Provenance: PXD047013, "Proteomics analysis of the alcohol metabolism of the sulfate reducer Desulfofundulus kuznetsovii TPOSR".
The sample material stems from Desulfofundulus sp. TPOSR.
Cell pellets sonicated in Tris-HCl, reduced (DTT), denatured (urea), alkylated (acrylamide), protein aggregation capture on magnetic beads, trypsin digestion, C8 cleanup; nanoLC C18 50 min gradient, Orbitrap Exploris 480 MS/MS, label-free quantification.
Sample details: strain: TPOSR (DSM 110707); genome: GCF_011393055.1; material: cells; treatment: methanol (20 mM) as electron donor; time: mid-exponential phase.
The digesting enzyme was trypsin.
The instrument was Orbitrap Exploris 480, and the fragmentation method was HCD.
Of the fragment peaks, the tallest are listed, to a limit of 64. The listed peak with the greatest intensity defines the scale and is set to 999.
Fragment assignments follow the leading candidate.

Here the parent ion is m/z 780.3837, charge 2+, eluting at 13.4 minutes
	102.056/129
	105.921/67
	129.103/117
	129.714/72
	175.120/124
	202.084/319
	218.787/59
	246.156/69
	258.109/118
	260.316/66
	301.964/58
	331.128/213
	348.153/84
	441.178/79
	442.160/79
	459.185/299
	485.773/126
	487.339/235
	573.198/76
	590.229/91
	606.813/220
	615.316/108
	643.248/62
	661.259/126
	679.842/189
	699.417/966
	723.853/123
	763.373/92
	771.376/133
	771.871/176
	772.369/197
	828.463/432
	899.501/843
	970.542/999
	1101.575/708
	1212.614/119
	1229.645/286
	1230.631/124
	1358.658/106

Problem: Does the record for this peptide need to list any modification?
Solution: No.

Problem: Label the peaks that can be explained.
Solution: 175.120 [y1 +R], 246.156 [y2 +A], 487.339 [y4 +KI], 699.417 [y6 +PD], 828.463 [y7 +E], 899.501 [y8 +A], 970.542 [y9 +A], 485.773 [y9^2], 1101.575 [y10 +M], 1229.645 [y11 +Q], 615.316 [y11^2], 1358.658 [y12 +E], 679.842 [y12^2], 202.084 [b2 +NS], 331.128 [b3 +E], 459.185 [b4 +Q], 590.229 [b5 +M], 661.259 [b6 +A], 1212.614 [y11-17], 606.813 [y11-17^2], 441.178 [b4-18], 442.160 [b4-17], 573.198 [b5-17], 643.248 [b6-18], 771.376 [precursor-18^2], 771.871 [precursor-17^2], 258.109 [internal EQ], 102.056 [Imm-E], 772.369 [precursor-17^2 13C]

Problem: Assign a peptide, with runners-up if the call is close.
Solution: NSEQMAAEPDKIAR
Reliability: 99%
Next best: -